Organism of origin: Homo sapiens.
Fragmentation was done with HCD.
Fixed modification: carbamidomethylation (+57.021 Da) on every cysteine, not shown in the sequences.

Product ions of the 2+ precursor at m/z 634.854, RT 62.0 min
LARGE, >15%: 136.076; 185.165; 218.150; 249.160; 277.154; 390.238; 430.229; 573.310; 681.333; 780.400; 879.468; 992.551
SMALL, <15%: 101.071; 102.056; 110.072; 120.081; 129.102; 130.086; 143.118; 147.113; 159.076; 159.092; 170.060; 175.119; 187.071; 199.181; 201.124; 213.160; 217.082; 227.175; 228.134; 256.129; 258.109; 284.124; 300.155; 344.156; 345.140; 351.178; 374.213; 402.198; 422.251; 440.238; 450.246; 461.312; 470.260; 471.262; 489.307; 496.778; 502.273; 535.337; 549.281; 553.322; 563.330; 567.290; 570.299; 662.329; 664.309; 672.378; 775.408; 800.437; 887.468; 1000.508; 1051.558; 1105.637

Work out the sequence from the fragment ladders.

The precursor ion at m/z 634.854 carries charge 2+, so its neutral mass is 1267.693 Da.

From a start of water plus a proton (19.018), the y ions read from the C-terminal end:
y1 147.113: +128.095 = K
y2 218.150: +71.037 = A
y4 430.229: +212.079 = a mass that would fit D + P
y5 567.290: +137.061 = H
y6 681.333: +114.043 = N
y7 780.400: +99.067 = V
y8 879.468: +99.068 = V
y9 992.551: +113.083 = L/I
y10 1105.637: +113.086 = L/I
Remaining mass between the last y ion and MH+: 163.06 = Y

For the b series, read from the N-terminus and start from a proton (1.007):
b2 277.154: +276.147 = a mass that would fit L/I + Y
b3 390.238: +113.084 = L/I
b4 489.307: +99.069 = V
b? 1051.558: +562.251 = a gap, left open
Mass difference, last b ion to MH+ minus H2O: 199.13 = a mass that would fit A + K

From these steps alone: YLLVVNH[gap 212.079]AK. L = Leu or Ile.

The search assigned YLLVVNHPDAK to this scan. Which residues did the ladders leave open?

212.079: PD, 212.080 by calculation
The whole peptide comes to 1267.692 Da, against 1267.693 measured.

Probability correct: 99%
Peaks accounted for:
ion	m/z
a2	249.160
b2	277.154
immonium Y	136.076
y7	780.400
y9	992.551
y8	879.468
y4	430.229
y2	218.150
b3	390.238
y6	681.333
int(LV-CO)	185.165
int(DA)	187.071
y5-H2O	549.281
y5	567.290
int(DA-CO)	159.076
y9++	496.778
y1-H2O	129.102
y1	147.113
int(LV)	213.160
int(LL-CO)	199.181
int(VNH)	351.178
y10	1105.637
int(LL)	227.175
int(VVNH)	450.246
a4	461.312
y1-NH3	130.086
y8++	440.238
b4	489.307
b9	1051.558
immonium H	110.072
y2-NH3	201.124
y10++	553.322
int(PDA)	284.124
y6-NH3	664.309